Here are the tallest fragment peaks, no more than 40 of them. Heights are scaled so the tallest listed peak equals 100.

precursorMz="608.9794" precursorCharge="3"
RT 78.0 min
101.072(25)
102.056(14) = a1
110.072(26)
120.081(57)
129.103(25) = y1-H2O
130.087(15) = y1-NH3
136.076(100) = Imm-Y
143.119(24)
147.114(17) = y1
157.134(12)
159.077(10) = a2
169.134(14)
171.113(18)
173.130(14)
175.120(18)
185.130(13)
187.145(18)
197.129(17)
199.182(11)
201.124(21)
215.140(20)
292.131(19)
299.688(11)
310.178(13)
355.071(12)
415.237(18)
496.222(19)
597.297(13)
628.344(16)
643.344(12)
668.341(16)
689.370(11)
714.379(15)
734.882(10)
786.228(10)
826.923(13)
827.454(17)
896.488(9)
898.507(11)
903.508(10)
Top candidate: EGGPLLYEGISLTM[Oxidation]NSK
Conf.: possible
Next best: none close
Neutral mass: 1823.916 Da

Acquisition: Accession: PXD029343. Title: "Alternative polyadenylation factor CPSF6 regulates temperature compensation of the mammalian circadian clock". Species of origin: Homo sapiens. The study asks how knockdown of the polyadenylation factor CPSF6 alters temperature compensation of the circadian clock in human U-2 OS cells. Control (non-silencing shRNA) and CPSF6 knockdown cells were grown at 32, 37 and 39 °C in four replicates each. Proteomes were compared alongside 3′-end RNA-seq. Recorded for this sample: strain: U-2 OS; material: cells. Peptides were generated by digestion with trypsin. Acquisition: HCD on Q Exactive HF.